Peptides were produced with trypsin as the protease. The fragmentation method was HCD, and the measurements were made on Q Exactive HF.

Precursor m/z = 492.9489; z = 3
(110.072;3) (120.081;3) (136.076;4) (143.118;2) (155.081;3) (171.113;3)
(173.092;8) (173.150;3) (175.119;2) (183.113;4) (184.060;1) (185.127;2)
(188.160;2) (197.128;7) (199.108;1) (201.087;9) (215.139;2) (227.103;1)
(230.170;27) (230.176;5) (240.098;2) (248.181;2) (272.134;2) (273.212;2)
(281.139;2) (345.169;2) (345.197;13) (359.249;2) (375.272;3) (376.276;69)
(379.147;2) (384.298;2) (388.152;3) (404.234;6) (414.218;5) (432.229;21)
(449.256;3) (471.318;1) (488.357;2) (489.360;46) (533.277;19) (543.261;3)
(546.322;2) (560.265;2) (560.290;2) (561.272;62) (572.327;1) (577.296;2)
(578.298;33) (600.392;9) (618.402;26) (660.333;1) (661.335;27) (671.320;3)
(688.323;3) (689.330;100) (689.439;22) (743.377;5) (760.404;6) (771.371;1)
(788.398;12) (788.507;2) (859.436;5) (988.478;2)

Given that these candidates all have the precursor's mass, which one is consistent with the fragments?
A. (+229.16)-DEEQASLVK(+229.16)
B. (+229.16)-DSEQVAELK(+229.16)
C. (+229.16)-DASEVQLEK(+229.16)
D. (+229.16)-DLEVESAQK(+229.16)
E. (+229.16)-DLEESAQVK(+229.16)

B.

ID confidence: 99%
Explained peaks: 143.118: int. VA-CO; 171.113: int. VA; 173.092: int. AE-CO; 201.087: int. AE; 230.170: intact tag; 345.197: b1; 359.249: y1-NH3; 376.276: y1; 404.234: a2; 414.218: b2-H2O; 432.229: b2; 489.360: y2; 533.277: a3; 543.261: b3-H2O; 561.272: b3; 600.392: y3-H2O; 618.402: y3; 661.335: a4; 671.320: b4-H2O; 689.330: b4; 689.439: y4; 760.404: a5; 771.371: b5-NH3; 788.398: b5; 788.507: y5; 859.436: b6; 988.478: b7